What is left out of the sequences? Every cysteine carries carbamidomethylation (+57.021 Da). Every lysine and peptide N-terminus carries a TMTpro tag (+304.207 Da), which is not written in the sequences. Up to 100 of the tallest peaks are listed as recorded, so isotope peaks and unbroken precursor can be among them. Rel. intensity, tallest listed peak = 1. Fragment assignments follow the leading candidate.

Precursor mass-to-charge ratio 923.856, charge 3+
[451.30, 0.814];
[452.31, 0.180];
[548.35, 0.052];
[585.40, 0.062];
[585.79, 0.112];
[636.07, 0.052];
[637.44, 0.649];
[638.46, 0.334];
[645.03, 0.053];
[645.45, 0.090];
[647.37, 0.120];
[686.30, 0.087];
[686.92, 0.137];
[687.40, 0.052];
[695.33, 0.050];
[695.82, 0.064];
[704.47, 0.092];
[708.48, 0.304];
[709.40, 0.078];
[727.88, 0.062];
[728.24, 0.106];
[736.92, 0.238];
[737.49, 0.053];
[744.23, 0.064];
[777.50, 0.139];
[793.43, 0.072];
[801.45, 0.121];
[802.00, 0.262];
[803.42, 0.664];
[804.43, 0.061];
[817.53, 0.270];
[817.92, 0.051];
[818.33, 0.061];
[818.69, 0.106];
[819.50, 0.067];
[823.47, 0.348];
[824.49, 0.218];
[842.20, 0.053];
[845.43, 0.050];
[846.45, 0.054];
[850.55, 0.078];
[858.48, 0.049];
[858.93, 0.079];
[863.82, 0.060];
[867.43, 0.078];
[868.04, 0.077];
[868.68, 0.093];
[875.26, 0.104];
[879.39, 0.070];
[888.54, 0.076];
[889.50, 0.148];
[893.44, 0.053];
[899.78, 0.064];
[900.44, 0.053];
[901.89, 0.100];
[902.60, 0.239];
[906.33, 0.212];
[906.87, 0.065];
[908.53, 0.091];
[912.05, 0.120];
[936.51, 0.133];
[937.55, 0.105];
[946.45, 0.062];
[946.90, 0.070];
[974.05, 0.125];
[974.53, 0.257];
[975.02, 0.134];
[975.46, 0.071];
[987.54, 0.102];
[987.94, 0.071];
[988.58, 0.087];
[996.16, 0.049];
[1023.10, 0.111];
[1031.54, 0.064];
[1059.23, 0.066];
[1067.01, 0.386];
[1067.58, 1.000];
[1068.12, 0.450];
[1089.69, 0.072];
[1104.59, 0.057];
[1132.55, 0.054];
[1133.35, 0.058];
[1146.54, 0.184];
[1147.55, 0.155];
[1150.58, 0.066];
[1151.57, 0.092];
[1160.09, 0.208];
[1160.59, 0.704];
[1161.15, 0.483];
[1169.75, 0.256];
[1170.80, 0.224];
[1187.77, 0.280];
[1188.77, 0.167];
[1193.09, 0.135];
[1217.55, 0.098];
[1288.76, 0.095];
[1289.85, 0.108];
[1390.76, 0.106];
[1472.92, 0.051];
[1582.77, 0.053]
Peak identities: 1067.58 b18++, 451.30 y1, 1160.59 b19++, 637.44 y2, 823.47 y4, 638.46 y2 M+1, 708.48 y3, 1187.77 b9, 817.53 b5, 974.53 b16++, 1169.75 b9-H2O, 736.92 b12-H2O++, 1170.80 b9-H2O M+1, 824.49 y4 M+1, 452.31 y1 M+1, 1188.77 b9 M+1, 936.51 y5, 801.45 b13-H2O++, 987.54 b7, 1288.76 b10, 704.47 b4, 908.53 b15-H2O++, 709.40 y3 M+1, 868.04 b14++, 1150.58 y7, 1582.77 y11, 645.03 b10++, 1472.92 b12-H2O
Rank 1: NTLALVATVTTTEDVLDAWK
Probability: 0.99
Formula: C112[13C]14H207N25[15N]4O39
Monoisotopic mass: 2768.5457 Da
Matched intensity: 47%
Bonds covered: 12 of 19
From protein: Isochorismatase (KY5_1085c, A0A291Q3K7)
Position in protein: 189-208
Observed mass: 2768.546 Da
Stretches of unproven order: N1-A4, V6-A7, T8-V9, T11-E13

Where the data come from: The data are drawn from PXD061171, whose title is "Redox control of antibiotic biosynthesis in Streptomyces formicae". Organism: Streptomyces formicae. Digestion of the proteins employed trypsin. Fragmentation: CID; instrument: Orbitrap Eclipse. Fragment tolerance: 0.5 m/z.